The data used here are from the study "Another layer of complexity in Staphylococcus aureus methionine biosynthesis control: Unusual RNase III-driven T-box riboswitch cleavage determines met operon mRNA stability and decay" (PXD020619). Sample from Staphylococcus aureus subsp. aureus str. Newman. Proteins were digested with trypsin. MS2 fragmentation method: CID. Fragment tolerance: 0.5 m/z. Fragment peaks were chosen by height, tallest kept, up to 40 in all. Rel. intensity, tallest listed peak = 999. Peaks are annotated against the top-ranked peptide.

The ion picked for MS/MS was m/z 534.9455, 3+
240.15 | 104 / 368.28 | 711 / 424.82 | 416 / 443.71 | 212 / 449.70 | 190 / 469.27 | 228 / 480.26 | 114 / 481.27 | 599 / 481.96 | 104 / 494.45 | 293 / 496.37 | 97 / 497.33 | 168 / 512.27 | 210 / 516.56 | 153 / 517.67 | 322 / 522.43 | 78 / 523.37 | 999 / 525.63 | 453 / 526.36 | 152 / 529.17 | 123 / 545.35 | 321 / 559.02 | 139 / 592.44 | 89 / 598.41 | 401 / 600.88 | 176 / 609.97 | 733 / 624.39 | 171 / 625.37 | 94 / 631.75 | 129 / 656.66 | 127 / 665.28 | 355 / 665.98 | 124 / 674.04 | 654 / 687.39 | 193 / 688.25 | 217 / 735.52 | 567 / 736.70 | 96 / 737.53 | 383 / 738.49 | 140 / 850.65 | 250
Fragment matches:
y4	469.27
y5	598.41
y6	735.52
y6(2+)	368.28
y7(2+)	424.82
y8(2+)	481.27
y9(2+)	545.35
y10(2+)	609.97
y11(2+)	674.04
b4-18	496.37
b4-17	497.33
b5-18	624.39
b8-18(2+)	494.45
b9-18(2+)	559.02
b2-17 or y6-18(3+)	240.15
parent-18(3+)	529.17
y6 13C	736.70
Possible peptides:
  QQQEQIIHEANVR[Label:13C(6)15N(4)] [very high]
Error: -0.2 ppm
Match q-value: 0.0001
Protein match: ATP synthase subunit b (atpF, A6QIV1)
Position in protein: 99-111
Observed mass: 1601.815 Da
Order taken from the database: A10-R13